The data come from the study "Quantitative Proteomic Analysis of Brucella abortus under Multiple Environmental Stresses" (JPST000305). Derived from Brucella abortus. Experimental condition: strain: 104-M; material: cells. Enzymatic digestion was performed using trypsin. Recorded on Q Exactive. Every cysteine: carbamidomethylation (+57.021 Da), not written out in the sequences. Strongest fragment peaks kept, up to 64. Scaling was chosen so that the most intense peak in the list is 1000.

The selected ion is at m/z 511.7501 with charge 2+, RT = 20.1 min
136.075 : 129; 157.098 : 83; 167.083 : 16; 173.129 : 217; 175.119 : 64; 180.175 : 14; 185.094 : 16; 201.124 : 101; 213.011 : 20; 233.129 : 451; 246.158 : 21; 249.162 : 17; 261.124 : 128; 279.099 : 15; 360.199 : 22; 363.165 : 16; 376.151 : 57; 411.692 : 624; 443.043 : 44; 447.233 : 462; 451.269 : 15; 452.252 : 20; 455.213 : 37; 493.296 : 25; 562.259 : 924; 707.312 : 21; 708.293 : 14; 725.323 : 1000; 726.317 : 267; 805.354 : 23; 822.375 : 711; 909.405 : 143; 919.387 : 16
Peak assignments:
* 175.119 = y1 +R
* 246.158 = y2 +A
* 360.199 = y3 +N
* 447.233 = y4 +S
* 562.259 = y5 +D
* 725.323 = y6 +Y
* 363.165 = y6²⁺
* 822.375 = y7 +P
* 411.692 = y7²⁺
* 909.405 = y8 +S
* 201.124 = b2 +IS
* 707.312 = y6-H2O
* 708.293 = y6-NH3
* 805.354 = y7-NH3
* 173.129 = a2
* 157.098 = internal-SP-CO
* 167.083 = internal-SP-H2O
* 185.094 = internal-SP
* 233.129 = internal-PY-CO
* 261.124 = internal-PY
* 279.099 = internal-YD
* 376.151 = internal-PYD
* 136.075 = immonium Y
Match: ISPYDSNAR
Match confidence: 0.99
Mods: none; Molecular formula: C43H67N13O16; Error: +2.7 ppm; Matched intensity: 92%; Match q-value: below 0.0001; Observed mass: 1021.486 Da; Order taken from the database: none